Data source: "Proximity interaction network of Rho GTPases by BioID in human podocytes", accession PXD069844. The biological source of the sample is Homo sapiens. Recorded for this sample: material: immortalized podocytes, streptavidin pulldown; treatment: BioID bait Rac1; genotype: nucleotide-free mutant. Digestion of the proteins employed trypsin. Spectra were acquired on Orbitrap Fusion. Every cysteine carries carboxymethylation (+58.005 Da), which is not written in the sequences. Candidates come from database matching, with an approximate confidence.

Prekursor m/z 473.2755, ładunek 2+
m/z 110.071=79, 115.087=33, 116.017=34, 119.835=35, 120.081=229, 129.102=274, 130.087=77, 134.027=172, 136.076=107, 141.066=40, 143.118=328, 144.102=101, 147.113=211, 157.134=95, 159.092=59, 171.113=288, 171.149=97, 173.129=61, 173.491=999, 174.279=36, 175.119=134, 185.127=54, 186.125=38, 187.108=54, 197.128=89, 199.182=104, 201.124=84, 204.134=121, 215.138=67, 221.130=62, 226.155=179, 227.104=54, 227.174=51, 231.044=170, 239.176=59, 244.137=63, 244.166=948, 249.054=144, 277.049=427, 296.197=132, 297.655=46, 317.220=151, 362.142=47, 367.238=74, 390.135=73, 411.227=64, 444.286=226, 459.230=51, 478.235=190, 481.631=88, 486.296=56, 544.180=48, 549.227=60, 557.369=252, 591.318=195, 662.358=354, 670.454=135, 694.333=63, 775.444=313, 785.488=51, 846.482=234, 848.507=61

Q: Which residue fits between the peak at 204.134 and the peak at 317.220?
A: The gap is 113.086, which matches leucine or isoleucine (L/I), residue mass 113.084.

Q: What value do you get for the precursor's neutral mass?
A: 944.536 Da [(m/z − 1.00728) × 2].

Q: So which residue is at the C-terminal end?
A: Lysine, K.

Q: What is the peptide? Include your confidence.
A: VALALCLGK (prob. 0.99)

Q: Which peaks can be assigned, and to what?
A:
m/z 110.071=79 ?, 115.087=33 ?, 116.017=34 ?, 119.835=35 ?, 120.081=229 ?, 129.102=274 y1-H2O, 130.087=77 y1-NH3, 134.027=172 ?, 136.076=107 ?, 141.066=40 ?, 143.118=328 a2, 144.102=101 ?, 147.113=211 y1, 157.134=95 ?, 159.092=59 ?, 171.113=288 b2, 171.149=97 ?, 173.129=61 ?, 173.491=999 ?, 174.279=36 ?, 175.119=134 ?, 185.127=54 ?, 186.125=38 y2-H2O, 187.108=54 y2-NH3, 197.128=89 ?, 199.182=104 ?, 201.124=84 ?, 204.134=121 y2, 215.138=67 ?, 221.130=62 ?, 226.155=179 ?, 227.104=54 ?, 227.174=51 ?, 231.044=170 ?, 239.176=59 ?, 244.137=63 ?, 244.166=948 ?, 249.054=144 ?, 277.049=427 ?, 296.197=132 ?, 297.655=46 ?, 317.220=151 y3, 362.142=47 ?, 367.238=74 ?, 390.135=73 ?, 411.227=64 ?, 444.286=226 ?, 459.230=51 internal-LALC, 478.235=190 y4, 481.631=88 ?, 486.296=56 ?, 544.180=48 ?, 549.227=60 ?, 557.369=252 ?, 591.318=195 y5, 662.358=354 y6, 670.454=135 ?, 694.333=63 ?, 775.444=313 y7, 785.488=51 ?, 846.482=234 y8, 848.507=61 ?